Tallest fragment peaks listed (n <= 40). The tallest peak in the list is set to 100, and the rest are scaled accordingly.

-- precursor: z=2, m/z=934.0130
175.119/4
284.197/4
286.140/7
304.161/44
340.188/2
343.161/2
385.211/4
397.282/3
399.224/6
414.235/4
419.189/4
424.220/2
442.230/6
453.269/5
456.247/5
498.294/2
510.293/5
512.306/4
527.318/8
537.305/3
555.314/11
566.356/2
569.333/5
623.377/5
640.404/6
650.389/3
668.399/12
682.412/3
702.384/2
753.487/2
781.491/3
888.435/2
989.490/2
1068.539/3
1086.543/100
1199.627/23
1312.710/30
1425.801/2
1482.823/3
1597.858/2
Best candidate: IGVDGILIPTGEVLAN(+0.98)ER
Confidence: 0.99
Modified residues: deamidation on N16
Formula: C82H139N21O28
Share of listed intensity explained: 88%
Backbone bonds with an ion: 12 of 17
Protein match: Aldose 1-epimerase (SMACR_06243, A0A8S8ZRD0)
Protein's organism: Sordaria macrospora
Measured neutral mass: 1866.011 Da
Order not shown by the fragments: I1-V3, G11-E12, V13-A15
Ions assigned:
| m/z | ion |
|---|---|
| 175.119 | y1 |
| 284.197 | int(GIL) |
| 286.140 | int(DGI) |
| 304.161 | y2 |
| 385.211 | b4 |
| 397.282 | int(GILI) |
| 399.224 | int(DGIL) |
| 414.235 | a5 |
| 419.189 | y3 |
| 424.220 | b5-H2O |
| 442.230 | b5 |
| 527.318 | a6 |
| 537.305 | b6-H2O |
| 555.314 | b6 |
| 640.404 | a7 |
| 650.389 | b7-H2O |
| 668.399 | b7 |
| 702.384 | y6 |
| 753.487 | a8 |
| 781.491 | b8 |
| 888.435 | y8 |
| 989.490 | y9 |
| 1068.539 | y10-H2O |
| 1086.543 | y10 |
| 1199.627 | y11 |
| 1312.710 | y12 |
| 1425.801 | y13 |
| 1482.823 | y14 |
| 1597.858 | y15 |

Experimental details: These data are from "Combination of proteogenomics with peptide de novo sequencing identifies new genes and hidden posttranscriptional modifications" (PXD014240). The sample was sourced from Sordaria macrospora. Conditions of this sample: strain: R19027 (wild type); genotype: wild type; genome: PRJNA391581; material: mycelium; time: 7 days; medium: BMM liquid medium; method: trypsin digestion, pH 8. Digestion of the proteins employed trypsin.